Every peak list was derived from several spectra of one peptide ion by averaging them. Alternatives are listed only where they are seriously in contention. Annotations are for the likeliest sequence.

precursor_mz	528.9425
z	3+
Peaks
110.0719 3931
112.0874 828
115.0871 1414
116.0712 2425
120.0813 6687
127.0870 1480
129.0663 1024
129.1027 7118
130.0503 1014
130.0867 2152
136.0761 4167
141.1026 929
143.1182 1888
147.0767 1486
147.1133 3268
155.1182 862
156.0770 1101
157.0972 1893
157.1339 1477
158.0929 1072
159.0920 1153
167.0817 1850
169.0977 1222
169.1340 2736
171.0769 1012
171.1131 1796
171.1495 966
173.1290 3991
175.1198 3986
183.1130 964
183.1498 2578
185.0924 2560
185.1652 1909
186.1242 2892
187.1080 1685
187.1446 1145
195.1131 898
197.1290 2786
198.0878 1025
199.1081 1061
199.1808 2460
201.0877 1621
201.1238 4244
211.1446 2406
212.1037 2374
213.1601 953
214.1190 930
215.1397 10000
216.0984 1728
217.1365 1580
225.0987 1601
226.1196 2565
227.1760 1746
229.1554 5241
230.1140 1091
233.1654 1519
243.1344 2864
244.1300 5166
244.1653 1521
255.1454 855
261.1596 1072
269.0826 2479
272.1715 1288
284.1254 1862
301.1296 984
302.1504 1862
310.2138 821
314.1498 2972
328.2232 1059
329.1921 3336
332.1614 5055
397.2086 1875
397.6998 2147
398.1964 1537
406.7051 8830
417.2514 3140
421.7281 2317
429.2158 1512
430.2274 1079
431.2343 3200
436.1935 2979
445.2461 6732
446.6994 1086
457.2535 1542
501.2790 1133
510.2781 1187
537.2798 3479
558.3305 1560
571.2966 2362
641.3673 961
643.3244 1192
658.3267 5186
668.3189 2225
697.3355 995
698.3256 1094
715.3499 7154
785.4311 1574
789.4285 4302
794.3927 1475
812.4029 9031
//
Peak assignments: 175.12 -> y1, 272.17 -> y2, 329.19 -> y3, 457.25 -> y4, 571.30 -> y5, 658.33 -> y6, 715.35 -> y7, 812.40 -> y8, 406.71 -> y8^2, 185.09 -> b2, 332.16 -> b3, 445.25 -> b4, 558.33 -> b5, 158.09 -> y1-NH3, 255.15 -> y2-NH3, 697.34 -> y7-H2O, 698.33 -> y7-NH3, 794.39 -> y8-H2O, 397.70 -> y8-H2O^2, 398.20 -> y8-NH3^2, 167.08 -> b2-H2O, 314.15 -> b3-H2O, 641.37 -> b6-H2O, 157.10 -> a2, 417.25 -> a4, 310.21 -> internal LIT-H2O, 328.22 -> internal LIT, 112.09 -> R-NH3 immonium, 120.08 -> F immonium
Candidates:
#1 PSFLITNPGSNQGPR, 99%
Formula: C69H109N21O22 | Explained intensity: 36% | Bond coverage: 12 of 14 | Taxon: Escherichia coli | Stretches of unproven order: P1-S2, T6-N7

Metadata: Source species: Escherichia coli. Precursor fragmentation: HCD.